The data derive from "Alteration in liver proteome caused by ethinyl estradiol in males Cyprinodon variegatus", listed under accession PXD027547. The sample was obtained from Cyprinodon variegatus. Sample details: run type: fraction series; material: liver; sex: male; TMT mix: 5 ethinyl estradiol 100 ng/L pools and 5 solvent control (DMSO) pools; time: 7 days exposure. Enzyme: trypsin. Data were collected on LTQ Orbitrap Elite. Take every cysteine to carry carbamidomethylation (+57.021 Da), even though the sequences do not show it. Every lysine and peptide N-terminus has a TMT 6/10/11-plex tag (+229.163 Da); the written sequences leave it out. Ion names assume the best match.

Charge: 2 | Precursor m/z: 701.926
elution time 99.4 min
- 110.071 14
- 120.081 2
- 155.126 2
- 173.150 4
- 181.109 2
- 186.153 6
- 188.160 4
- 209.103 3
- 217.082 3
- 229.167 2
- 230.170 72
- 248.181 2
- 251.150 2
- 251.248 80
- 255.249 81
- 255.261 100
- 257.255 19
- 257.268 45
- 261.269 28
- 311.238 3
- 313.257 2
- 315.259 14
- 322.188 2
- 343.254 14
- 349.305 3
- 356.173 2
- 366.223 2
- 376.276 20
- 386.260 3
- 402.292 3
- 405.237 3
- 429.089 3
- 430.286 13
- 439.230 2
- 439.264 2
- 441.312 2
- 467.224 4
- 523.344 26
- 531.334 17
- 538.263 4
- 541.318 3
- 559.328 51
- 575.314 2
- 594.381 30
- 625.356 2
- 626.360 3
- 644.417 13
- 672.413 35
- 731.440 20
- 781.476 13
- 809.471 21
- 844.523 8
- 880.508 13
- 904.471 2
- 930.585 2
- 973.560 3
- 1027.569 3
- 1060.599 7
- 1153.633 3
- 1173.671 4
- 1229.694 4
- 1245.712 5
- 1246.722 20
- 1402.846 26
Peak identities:
- y1, 376.276
- y2, 523.344
- y3, 594.381
- y4, 731.440
- y4^2+, 366.223
- y5, 844.523
- y6, 973.560
- y7, 1060.599
- b1, 343.254
- b2, 430.286
- b3, 559.328
- b4, 672.413
- b5, 809.471
- b5^2+, 405.237
- b6, 880.508
- b7, 1027.569
- b3-H2O, 541.318
- a1, 315.259
- a2, 402.292
- a3, 531.334
- a4, 644.417
- a5, 781.476
- p, 1402.846
- internal LHA, 322.188
- internal HAF, 356.173
- internal SELH, 467.224
- H immonium, 110.071
- F immonium, 120.081
- tag ion, 230.170
Leading candidate: LSELHAFK [firm, 99%]
Modified residues: only the fixed ones
Chemical formula: C60[13C]8H109N13[15N]2O16
Intensity explained: 50%
Bond coverage: 7 of 7
Observed mass: 1401.837 Da